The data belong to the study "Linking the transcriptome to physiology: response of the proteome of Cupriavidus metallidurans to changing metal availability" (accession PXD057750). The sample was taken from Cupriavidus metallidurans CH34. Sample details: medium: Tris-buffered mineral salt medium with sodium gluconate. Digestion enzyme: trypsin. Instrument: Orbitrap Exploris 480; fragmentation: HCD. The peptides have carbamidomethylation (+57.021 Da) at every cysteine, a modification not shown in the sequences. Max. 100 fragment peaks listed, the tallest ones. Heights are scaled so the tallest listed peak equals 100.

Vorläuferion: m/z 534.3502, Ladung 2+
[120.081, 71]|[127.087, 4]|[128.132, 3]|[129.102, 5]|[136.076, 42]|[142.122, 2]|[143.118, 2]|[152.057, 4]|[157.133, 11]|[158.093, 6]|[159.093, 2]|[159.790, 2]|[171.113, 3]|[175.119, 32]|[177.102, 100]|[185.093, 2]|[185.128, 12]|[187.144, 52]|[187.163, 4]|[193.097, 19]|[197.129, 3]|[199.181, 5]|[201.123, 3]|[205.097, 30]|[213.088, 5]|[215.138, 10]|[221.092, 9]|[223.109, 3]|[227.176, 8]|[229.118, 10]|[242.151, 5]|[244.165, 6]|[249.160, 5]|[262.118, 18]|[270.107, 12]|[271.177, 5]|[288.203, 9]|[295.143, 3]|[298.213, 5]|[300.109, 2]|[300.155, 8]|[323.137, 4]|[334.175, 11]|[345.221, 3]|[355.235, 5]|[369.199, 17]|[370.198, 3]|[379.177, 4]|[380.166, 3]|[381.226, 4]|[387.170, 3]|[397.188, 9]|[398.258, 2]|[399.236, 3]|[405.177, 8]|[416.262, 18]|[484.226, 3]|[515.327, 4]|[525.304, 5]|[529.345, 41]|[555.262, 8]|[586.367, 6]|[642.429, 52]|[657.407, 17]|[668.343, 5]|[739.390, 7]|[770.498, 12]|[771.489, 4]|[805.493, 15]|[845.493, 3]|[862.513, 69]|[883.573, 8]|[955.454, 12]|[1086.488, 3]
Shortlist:
#1 AIILAAGLGLR: fairly confident
PTMs: none; Elemental formula: C49H90N14O12; Precursor mass error: -0.4 ppm; Bonds covered: 8 of 10; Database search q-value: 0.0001; Protein's organism: Cupriavidus metallidurans; Neutral mass: 1066.686 Da
Fragment matches: y1 (175.119); y2 (288.203); y3 (345.221); y5 (515.327); y6 (586.367); y7 (657.407); y8 (770.498); y9 (883.573); b2 (185.128); b3 (298.213); y1-NH3 (158.093); y2-NH3 (271.177); a2 (157.133)
Probable co-eluting peptide: GFGYLLQIR (2+, m/z 533.81): b2 (205.097); b3 (262.118); y3 (416.262); y4 (529.345); y5 (642.429); y6 (805.493); y7 (862.513)